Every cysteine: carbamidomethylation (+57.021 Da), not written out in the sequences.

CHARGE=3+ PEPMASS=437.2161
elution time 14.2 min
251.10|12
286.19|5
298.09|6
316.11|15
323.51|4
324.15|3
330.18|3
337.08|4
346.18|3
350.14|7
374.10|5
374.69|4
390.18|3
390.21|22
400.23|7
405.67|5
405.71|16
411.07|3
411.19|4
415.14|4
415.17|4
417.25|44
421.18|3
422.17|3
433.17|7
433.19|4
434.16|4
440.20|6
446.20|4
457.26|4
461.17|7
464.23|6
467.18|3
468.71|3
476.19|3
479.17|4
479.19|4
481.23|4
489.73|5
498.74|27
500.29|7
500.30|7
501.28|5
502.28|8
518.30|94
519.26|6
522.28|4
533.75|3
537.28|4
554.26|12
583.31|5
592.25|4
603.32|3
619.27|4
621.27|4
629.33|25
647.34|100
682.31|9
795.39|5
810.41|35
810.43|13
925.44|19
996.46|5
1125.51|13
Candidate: ALEADYETGGRK
P(correct): 0.99
Mass error: -3.4 ppm | Matched intensity: 65% | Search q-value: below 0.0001 | Species: Caulobacter vibrioides | Measured neutral mass: 1308.626 Da | Order not fixed by the main ion series: A1-L2, G9-K12
Fragment matches:
y2-NH3: 286.19
int. EAD: 316.11
y4-NH3: 400.23
y7 2+: 405.71
y4: 417.25
int. EADY: 479.17
y9-H2O 2+: 489.73
y9 2+: 498.74
y5-H2O: 500.29
y5-NH3: 501.28
y5: 518.30
y10-H2O 2+: 554.26
y6-H2O: 629.33
y6: 647.34
y7: 810.41
y8: 925.44
y9: 996.46
y10: 1125.51

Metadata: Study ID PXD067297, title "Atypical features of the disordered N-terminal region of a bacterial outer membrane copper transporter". The sample was sourced from Caulobacter vibrioides NA1000. Digestion was done with trypsin. For these measurements the instrument was timsTOF Pro.